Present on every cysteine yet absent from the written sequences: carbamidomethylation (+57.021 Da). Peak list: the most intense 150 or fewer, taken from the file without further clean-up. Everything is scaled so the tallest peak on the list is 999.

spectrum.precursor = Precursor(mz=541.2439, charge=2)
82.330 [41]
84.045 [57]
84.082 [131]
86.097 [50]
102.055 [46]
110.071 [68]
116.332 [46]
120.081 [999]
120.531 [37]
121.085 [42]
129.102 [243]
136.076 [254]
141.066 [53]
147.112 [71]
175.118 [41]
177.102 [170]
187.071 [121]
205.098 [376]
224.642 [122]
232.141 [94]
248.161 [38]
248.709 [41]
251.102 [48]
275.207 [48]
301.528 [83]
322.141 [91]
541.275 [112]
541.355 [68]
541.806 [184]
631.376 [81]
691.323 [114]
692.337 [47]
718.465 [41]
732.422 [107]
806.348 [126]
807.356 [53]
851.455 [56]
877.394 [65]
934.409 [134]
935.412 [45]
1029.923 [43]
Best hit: FGADADEQTK
P(correct): 99%
Alternatives: -
Modifications: none; Formula: C45H68N12O19; Intensity explained: 60%; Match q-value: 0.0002; From protein: Depupylase/deamidase Dop (dop, A0ABY6IHC8); Taxon: Streptomyces peucetius; Neutral mass: 1080.473 Da
Fragment matches: 84.045: immonium E-H2O, 84.082: immonium K-NH3, 102.055: immonium E, 120.081: immonium F, 121.085: immonium F isotope, 129.102: y_1-H2O, 147.112: y_1, 177.102: a_2, 187.071: int AD, 205.098: b_2, 248.161: y_2, 691.323: y_6, 806.348: y_7, 807.356: y_7 isotope, 877.394: y_8, 934.409: y_9, 935.412: y_9 isotope

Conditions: Material from Streptomyces peucetius subsp. caesius was analysed. Protease for the digest: trypsin. For these measurements the instrument was Q Exactive HF and fragmentation was done by HCD.